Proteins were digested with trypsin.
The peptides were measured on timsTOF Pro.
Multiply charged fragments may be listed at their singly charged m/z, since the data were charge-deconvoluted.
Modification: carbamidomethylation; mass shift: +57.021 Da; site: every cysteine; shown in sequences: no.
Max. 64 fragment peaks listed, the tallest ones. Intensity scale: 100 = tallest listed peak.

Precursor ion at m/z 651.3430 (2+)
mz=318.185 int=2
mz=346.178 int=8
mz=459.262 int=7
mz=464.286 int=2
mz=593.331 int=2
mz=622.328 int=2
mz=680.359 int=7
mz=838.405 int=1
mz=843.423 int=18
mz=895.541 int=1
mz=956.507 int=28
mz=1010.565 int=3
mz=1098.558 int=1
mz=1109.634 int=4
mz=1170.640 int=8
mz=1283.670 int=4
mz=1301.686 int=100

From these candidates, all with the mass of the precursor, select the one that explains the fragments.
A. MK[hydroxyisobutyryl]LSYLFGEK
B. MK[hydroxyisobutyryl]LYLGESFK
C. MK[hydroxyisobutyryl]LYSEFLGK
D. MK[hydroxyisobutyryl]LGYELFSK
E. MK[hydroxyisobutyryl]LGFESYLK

Choice C, MK[hydroxyisobutyryl]LYSEFLGK.

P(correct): 90%
Peaks accounted for:
y4+	464.286
y5+	593.331
y6+	680.359
y7+	843.423
y8+	956.507
y9+	1170.640
b2+	346.178
b3+	459.262
b4+	622.328
b6+	838.405
b8+	1098.558
a2+	318.185
prec+	1301.686